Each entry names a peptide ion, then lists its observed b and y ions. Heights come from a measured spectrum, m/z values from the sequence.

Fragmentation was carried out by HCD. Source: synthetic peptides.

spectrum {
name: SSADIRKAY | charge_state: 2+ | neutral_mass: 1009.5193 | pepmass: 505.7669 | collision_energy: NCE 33
m/z,int,Ion
175.071,729,b2
182.081,450,y1
246.108,50,b3
253.118,160,y2
325.703,340,y5(2+)
361.135,210,b4
379.711,30,b7(2+)
381.213,110,y3
383.216,180,y6(2+)
415.230,559,b8(2+)
418.735,709,y7(2+)
462.251,919,y8(2+)
537.314,260,y4
630.321,60,b6
650.398,999,y5
758.416,170,b7
765.425,719,y6
829.453,100,b8
836.462,779,y7
923.495,130,y8
}

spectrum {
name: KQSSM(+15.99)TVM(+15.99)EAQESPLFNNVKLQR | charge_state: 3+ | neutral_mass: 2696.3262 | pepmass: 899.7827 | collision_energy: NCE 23
m/z,int,Ion
614.862,999,y10(2+)
658.378,666,y11(2+)
1228.716,333,y10
}

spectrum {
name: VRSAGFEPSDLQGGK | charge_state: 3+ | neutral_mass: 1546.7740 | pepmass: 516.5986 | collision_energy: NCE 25
m/z,int,Ion
147.113,10,y1
256.177,10,b2
261.156,50,y3
309.672,50,b6(2+)
374.193,110,b7(2+)
389.214,30,y4
401.209,999,y8(2+)
414.246,30,b4
422.719,20,b8(2+)
471.267,170,b5
502.298,50,y5
617.325,80,y6
618.336,480,b6
704.357,150,y7
747.378,559,b7
801.410,609,y8
}

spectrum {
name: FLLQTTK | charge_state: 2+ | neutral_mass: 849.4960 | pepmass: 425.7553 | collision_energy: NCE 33
m/z,int,Ion
147.113,210,y1
248.160,200,y2
261.160,170,b2
349.208,440,y3
477.267,190,y4
590.351,999,y5
703.435,360,y6
}

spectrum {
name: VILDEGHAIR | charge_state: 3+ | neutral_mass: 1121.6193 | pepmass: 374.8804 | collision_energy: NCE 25
m/z,int,Ion
175.119,50,y1
213.160,120,b2
248.653,40,y4(2+)
277.164,50,y5(2+)
288.203,30,y2
341.685,170,y6(2+)
359.240,80,y3
399.199,280,y7(2+)
455.741,999,y8(2+)
496.299,50,y4
512.283,160,y9(2+)
553.320,130,y5
682.363,140,y6
797.390,220,y7
910.474,20,y8
}

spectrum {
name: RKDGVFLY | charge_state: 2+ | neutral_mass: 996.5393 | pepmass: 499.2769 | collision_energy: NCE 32
m/z,int,Ion
182.081,579,y1
278.664,30,b5(2+)
285.203,30,b2
295.165,360,y2
352.198,210,b6(2+)
400.230,160,b3
408.740,180,b7(2+)
442.234,10,y3
457.252,80,b4
556.320,410,b5
703.389,999,b6
816.473,350,b7
}

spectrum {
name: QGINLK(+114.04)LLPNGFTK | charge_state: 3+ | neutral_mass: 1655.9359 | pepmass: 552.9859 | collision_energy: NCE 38
m/z,int,Ion
147.113,70,y1
186.087,60,b2
248.160,110,y2
299.171,70,b3
332.177,110,y6(2+)
413.214,50,b4
452.250,120,y4
526.298,70,b5
566.293,180,y5
663.346,999,y6
768.436,30,b6
776.430,150,y7
889.514,100,y8
}

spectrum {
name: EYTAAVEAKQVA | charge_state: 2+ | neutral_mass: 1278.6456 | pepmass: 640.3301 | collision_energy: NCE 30
m/z,int,Ion
189.123,624,y2
293.113,833,b2
317.182,208,y3
394.161,208,b3
445.277,541,y4
465.198,125,b4
516.314,541,y5
536.235,333,b5
546.272,250,b10(2+)
635.304,208,b6
645.357,916,y6
744.425,666,y7
815.462,708,y8
835.383,166,b8
886.499,333,y9
963.478,250,b9
987.547,416,y10
1091.537,999,b10
}

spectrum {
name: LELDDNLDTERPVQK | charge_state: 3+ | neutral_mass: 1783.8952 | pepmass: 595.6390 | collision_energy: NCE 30
m/z,int,Ion
147.113,20,y1
243.134,579,b2
314.200,100,y5(2+)
356.218,20,b3
429.246,40,y7(2+)
471.245,20,b4
486.759,70,y8(2+)
543.301,70,y9(2+)
600.323,150,y10(2+)
627.394,569,y5
657.836,230,y11(2+)
700.315,40,b6
706.339,30,b12(2+)
715.350,420,y12(2+)
756.436,110,y6
771.892,999,y13(2+)
836.413,270,y14(2+)
857.484,240,y7
928.426,20,b8
972.511,320,y8
1085.595,50,y9
}

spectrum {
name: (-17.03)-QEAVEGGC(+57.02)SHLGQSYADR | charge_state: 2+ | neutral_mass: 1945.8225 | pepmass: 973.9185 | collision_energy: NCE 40
m/z,int,Ion
175.119,999,y1
241.082,190,b2
290.146,160,y2
312.119,340,b3
361.183,150,y3
411.187,290,b4
524.246,160,y4
540.230,100,b5
611.278,220,y5
704.307,70,y13(2+)
739.337,110,y6
796.358,849,y7
909.442,629,y8
1046.501,170,y9
1133.533,190,y10
1407.607,220,y13
1536.650,110,y14
}

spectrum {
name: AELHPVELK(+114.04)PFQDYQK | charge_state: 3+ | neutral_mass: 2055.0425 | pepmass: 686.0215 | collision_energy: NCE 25
m/z,int,Ion
147.113,40,y1
201.087,50,b2
226.119,10,b4(2+)
275.171,20,y2
438.235,30,y3
445.243,10,b8(2+)
451.230,130,b4
463.224,400,y7(2+)
553.262,40,y4
566.311,270,b9(2+)
584.293,80,y8(2+)
614.838,20,b10(2+)
647.351,40,b6
681.320,40,y5
688.372,30,b11(2+)
705.357,20,y10(2+)
776.394,90,b7
803.417,90,y12(2+)
809.915,20,b13(2+)
828.389,60,y6
871.947,20,y13(2+)
889.478,220,b8
891.446,20,b14(2+)
925.441,999,y7
928.489,20,y14(2+)
955.476,20,b15(2+)
1131.616,150,b9
1167.579,10,y8
}